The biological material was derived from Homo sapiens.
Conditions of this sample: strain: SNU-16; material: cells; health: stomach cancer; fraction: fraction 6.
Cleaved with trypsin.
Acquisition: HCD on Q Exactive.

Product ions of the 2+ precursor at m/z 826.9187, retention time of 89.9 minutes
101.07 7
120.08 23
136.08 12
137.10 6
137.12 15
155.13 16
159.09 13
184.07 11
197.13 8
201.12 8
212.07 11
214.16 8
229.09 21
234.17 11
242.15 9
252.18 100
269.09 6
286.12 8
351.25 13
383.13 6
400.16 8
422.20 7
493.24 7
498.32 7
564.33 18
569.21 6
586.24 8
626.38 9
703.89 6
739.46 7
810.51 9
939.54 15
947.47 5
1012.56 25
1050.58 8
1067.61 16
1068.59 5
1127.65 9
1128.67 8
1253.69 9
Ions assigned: 155.13 [y1 +K[Label:13C(6)15N(2)]] | 252.18 [y2 +P] | 351.25 [y3 +V] | 498.32 [y4 +F] | 626.38 [y5 +Q] | 739.46 [y6 +L] | 810.51 [y7 +A] | 939.54 [y8 +E] | 1067.61 [y9 +Q] | 1253.69 [y10 +W] | 229.09 [b2 +NN] | 286.12 [b3 +G] | 400.16 [b4 +N] | 586.24 [b5 +W] | 137.12 [y1-H2O] | 234.17 [y2-H2O] | 1050.58 [y9-NH3] | 212.07 [b2-NH3] | 269.09 [b3-NH3] | 383.13 [b4-NH3] | 569.21 [b5-NH3] | 197.13 [VP internal] | 214.16 [LQ-CO internal] | 242.15 [LQ internal] | 101.07 [Imm-Q] | 120.08 [Imm-F] | 159.09 [Imm-W]
Sequence: NNGNWQEALQFVPK[Label:13C(6)15N(2)]
Confidence: 0.99
Lower-ranked matches: none close
Molecular formula: C68[13C]6H109N19[15N]2O22; Precursor error: +1.8 ppm; Explained intensity: 75%; Backbone bonds with an ion: 12 of 13; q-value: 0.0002; Protein match: tRNA methyltransferase 10 homolog C (TRMT10C, Q7L0Y3); Location: 365-378; Species: Homo sapiens